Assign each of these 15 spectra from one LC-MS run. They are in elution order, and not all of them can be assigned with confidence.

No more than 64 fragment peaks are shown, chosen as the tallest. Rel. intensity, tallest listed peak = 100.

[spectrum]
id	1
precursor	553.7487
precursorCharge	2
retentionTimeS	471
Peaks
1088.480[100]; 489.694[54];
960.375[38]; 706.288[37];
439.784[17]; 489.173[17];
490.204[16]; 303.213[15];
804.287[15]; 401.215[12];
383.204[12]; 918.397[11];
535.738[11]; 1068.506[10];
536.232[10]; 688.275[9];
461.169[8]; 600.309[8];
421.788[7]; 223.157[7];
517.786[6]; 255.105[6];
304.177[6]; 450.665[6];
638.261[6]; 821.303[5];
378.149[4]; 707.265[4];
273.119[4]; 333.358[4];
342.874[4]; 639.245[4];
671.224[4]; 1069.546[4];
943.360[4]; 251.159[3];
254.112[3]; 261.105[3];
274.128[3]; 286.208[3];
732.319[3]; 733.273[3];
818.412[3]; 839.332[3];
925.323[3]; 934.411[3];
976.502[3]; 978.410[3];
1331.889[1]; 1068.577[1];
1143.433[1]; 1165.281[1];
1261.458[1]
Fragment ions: none made
Putative peptide: unidentified

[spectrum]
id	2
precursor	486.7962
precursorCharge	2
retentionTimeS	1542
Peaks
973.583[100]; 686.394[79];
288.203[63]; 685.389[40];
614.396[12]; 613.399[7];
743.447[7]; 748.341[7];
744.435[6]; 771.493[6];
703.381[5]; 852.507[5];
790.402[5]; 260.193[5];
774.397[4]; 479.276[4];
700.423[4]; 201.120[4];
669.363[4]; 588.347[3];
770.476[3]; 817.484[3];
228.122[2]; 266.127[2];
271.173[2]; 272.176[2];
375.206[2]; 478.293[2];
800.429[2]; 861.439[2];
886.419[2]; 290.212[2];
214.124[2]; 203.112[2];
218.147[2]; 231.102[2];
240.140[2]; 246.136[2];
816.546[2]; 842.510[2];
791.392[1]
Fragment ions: none made
Putative peptide: no reliable match

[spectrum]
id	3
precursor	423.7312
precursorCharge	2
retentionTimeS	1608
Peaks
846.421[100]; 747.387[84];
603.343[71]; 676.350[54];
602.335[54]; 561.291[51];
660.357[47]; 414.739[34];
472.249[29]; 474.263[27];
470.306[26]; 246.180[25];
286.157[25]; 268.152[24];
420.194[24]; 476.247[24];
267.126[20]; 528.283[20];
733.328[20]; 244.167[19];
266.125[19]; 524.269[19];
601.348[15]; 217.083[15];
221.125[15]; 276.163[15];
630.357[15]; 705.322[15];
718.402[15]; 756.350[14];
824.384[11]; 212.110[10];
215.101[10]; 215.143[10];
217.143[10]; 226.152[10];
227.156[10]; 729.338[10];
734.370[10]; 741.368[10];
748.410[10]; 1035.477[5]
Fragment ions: 747.387: y7; 561.291: y5; 660.357: y6; 472.249: b5; 246.180: y2
Putative peptide: VSVEGEVK (confidence 50%); VSVLEDGK (confidence 35%); something unlisted (confidence 15%)
Another sequence also explains some of the peaks.

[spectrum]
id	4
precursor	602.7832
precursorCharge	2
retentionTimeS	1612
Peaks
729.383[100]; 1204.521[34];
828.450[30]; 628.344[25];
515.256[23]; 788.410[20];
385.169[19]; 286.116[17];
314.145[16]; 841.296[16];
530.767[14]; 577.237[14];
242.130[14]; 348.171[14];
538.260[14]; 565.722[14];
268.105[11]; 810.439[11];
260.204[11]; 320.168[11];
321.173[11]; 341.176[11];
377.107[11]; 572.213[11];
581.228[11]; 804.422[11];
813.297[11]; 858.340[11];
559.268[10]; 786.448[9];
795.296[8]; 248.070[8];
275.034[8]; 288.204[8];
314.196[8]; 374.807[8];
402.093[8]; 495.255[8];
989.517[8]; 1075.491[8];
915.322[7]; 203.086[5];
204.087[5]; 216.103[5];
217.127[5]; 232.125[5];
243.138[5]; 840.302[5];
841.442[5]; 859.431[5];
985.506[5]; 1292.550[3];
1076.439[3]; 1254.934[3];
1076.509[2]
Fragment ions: 729.383: y7; 828.450: y8; 628.344: y6; 515.256: y5; 577.237: b5; 538.260: y10++; 810.439: y8-H2O; 377.107: b3; 1075.491: y10
Putative peptide: [Acetyl]-SSC[Carbamidomethyl]VTLSSGHK (confidence 80%); something unlisted (confidence 20%)

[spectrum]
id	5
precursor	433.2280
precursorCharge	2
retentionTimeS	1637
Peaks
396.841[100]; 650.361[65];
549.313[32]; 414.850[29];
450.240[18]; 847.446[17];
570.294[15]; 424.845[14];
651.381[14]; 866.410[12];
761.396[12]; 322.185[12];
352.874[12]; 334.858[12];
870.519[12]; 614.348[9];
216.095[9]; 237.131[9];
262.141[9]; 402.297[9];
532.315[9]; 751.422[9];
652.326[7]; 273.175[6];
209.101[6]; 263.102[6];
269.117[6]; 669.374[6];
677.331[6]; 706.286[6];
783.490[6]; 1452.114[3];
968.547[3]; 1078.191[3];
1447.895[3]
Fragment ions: 650.361: y5; 549.313: y4; 450.240: y3; 322.185: y2; 216.095: b2; 751.422: y6
Putative peptide: NTTVQFR (confidence 95%)
Mass error: -4.5 ppm
Share of listed intensity explained: 29%
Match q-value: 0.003

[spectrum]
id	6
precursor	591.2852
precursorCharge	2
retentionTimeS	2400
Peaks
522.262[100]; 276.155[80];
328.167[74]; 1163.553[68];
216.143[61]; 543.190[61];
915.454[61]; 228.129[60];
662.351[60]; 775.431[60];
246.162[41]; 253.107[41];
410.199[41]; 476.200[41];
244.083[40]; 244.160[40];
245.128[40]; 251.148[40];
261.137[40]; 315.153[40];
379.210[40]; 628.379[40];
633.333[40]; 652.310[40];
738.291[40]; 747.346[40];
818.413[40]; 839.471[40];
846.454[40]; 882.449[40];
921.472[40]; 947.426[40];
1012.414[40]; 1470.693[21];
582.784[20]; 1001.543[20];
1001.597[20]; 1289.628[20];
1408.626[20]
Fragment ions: none made
Putative peptide: not identified

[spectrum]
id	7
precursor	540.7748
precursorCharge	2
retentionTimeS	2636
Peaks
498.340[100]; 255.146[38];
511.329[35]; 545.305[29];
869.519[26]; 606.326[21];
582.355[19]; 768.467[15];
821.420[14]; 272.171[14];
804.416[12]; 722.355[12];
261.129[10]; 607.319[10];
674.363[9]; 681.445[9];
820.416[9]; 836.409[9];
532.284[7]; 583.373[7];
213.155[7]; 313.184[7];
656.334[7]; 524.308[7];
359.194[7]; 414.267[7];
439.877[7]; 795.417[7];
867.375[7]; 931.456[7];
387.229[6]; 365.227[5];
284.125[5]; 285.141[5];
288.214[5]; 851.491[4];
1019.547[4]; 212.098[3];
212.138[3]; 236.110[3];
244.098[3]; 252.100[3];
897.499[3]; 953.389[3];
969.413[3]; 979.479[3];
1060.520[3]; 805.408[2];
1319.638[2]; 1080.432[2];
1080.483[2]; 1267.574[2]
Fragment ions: none made
Putative peptide: no peptide assigned

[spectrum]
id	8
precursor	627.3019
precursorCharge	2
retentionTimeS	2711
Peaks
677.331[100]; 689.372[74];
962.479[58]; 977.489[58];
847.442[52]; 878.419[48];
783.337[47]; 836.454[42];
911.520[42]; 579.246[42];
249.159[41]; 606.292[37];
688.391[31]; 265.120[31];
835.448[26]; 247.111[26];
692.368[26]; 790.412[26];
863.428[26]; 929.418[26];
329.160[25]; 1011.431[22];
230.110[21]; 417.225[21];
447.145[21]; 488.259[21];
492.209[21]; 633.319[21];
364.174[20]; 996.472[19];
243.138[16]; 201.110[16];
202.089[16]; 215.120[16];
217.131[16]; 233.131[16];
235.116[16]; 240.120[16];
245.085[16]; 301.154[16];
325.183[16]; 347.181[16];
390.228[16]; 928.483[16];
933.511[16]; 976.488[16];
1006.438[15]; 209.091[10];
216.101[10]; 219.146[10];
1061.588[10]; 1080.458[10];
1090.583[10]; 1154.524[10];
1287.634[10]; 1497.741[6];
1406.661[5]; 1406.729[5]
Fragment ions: none made
Putative peptide: not identified

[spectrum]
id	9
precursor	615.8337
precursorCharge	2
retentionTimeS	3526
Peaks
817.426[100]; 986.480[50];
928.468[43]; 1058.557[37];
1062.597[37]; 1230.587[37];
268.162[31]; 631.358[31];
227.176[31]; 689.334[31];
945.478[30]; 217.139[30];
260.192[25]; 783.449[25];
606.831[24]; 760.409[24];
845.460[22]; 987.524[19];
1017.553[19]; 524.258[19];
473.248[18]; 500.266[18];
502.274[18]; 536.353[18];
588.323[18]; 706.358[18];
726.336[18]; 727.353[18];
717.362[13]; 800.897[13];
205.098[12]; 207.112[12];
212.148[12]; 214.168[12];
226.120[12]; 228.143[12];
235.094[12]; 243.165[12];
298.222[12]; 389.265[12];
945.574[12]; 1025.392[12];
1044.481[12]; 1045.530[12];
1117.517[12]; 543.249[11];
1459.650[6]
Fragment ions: 817.426: y7; 928.468: y8-NH3; 1058.557: y9; 268.162: b3-H2O; 631.358: y5; 945.478: y8; 260.192: y2; 606.831: precursor-H2O++; 760.409: y6; 473.248: y8++; 500.266: y4-H2O; 243.165: y2-NH3
Putative peptide: ATLQGELEELK (confidence 90%)
Mass error: +2.0 ppm
Share of listed intensity explained: 38%
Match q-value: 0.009

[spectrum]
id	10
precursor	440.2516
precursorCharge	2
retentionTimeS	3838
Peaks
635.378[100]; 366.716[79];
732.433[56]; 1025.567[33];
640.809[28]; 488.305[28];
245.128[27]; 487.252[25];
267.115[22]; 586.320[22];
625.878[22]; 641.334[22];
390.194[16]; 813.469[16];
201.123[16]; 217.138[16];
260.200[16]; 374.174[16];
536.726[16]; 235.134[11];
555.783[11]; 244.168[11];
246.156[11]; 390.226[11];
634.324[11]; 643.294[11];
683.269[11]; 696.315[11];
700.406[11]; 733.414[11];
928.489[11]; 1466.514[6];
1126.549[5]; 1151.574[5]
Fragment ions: 635.378: y5; 366.716: y6++; 732.433: y6; 488.305: y4; 245.128: b2; 487.252: internal PFEL; 586.320: internal PFELV; 217.138: a2; 634.324: b5
Putative peptide: FPFELVK (confidence 75%); something unlisted (confidence 25%)

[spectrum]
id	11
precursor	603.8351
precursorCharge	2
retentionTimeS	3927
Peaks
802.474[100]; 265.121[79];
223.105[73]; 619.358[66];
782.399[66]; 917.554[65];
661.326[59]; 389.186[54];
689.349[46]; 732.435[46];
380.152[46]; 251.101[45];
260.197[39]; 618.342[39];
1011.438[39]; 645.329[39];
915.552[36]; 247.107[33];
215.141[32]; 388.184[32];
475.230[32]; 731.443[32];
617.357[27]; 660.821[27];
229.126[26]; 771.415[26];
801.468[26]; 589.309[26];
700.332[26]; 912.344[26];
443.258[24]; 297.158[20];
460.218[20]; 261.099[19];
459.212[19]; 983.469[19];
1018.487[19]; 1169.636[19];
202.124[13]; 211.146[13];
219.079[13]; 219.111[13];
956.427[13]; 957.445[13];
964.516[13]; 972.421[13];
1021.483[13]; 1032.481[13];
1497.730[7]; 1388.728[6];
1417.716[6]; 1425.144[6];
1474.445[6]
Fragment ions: none made
Putative peptide: none found

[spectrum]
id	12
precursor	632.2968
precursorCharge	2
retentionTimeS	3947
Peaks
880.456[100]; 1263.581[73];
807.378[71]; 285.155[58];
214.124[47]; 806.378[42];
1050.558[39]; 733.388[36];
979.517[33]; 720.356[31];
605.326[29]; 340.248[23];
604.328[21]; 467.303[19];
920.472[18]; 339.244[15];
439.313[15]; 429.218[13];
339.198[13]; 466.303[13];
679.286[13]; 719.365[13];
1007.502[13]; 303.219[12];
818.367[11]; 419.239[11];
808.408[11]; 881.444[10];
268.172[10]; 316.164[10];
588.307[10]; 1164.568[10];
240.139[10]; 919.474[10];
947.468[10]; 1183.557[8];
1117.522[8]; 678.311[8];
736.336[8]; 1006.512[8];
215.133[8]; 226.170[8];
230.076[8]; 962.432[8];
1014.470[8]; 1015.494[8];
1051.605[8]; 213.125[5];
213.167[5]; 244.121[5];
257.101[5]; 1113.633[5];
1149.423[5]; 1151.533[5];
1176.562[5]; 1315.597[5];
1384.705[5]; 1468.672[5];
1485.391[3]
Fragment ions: none made
Putative peptide: unknown

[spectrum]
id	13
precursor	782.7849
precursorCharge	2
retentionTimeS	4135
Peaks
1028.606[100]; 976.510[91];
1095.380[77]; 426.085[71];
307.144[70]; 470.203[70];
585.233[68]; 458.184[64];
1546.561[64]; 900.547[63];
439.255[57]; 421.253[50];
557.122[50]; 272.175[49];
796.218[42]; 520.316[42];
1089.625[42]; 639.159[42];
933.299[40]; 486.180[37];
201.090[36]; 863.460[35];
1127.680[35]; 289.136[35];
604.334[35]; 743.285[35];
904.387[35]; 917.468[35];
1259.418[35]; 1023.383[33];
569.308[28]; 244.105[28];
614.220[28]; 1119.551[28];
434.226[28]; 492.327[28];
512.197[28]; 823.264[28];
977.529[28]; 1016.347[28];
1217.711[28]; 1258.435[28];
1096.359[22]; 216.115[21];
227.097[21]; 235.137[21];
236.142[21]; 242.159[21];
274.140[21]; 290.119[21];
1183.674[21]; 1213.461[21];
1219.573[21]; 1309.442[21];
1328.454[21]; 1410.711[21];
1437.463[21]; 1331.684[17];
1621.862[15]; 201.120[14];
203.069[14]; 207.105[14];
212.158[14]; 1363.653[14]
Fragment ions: none made
Putative peptide: none found

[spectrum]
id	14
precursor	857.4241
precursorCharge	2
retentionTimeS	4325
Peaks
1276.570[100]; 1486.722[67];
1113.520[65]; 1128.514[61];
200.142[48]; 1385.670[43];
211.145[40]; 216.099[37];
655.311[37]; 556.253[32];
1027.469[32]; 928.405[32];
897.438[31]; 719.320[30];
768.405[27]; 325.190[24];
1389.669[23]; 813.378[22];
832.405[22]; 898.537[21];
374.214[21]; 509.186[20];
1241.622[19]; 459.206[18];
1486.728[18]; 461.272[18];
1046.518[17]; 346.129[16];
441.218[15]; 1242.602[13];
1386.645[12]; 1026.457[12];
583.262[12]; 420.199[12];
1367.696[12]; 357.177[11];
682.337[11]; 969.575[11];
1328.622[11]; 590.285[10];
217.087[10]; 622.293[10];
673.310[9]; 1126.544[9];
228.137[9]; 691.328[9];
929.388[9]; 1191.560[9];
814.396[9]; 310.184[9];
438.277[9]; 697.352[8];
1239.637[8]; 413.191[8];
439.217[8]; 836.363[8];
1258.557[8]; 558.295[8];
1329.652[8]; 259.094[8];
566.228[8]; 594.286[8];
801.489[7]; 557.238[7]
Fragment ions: 1128.514: y10; 1385.670: y13; 216.099: b2; 556.253: y10-NH3++; 1027.469: y9; 928.405: y8; 813.378: y7; 1241.622: y11; 583.262: y5; 420.199: y4; 682.337: y6; 1328.622: y12; 566.228: y5-NH3
Putative peptide: TNIGSITVDMVYGGMR (confidence 90%)
Mass error: +6.5 ppm
Share of listed intensity explained: 26%
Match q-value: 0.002
Further peaks fit a co-eluting peptide: NLPIYSEEIVDMYK, 2+, precursor 857.42. Ions: 228.137: b2; 325.190: b3; 441.218: y3; 655.311: y5; 897.438: y7; 1113.520: y9; 1389.669: y11; 1486.722: y12

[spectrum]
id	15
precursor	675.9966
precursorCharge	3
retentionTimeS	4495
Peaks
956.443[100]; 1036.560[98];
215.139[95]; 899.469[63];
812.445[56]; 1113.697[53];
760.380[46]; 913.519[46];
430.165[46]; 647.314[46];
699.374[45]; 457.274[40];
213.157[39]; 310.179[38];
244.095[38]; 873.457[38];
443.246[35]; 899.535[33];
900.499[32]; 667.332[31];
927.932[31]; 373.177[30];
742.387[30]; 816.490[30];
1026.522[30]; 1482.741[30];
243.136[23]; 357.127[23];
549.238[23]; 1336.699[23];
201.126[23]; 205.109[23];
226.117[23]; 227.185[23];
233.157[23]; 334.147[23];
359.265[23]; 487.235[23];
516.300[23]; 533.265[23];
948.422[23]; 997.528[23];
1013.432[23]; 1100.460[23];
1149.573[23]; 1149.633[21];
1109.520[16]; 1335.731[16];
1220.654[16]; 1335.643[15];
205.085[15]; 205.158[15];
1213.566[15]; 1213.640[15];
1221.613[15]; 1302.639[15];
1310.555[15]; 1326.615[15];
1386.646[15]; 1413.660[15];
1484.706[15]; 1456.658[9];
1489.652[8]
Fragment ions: none made
Putative peptide: not identified

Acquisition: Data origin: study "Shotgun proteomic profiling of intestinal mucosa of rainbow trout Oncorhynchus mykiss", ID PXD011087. Sample species: Oncorhynchus mykiss. Sample details: material: posterior intestinal mucosa; treatment: mock exposure (sterile tryptic soya broth); time: 3 days post exposure; extract: FASP tryptic digest. Enzymatic digestion was performed using trypsin. The mass spectrometer was TripleTOF 5600.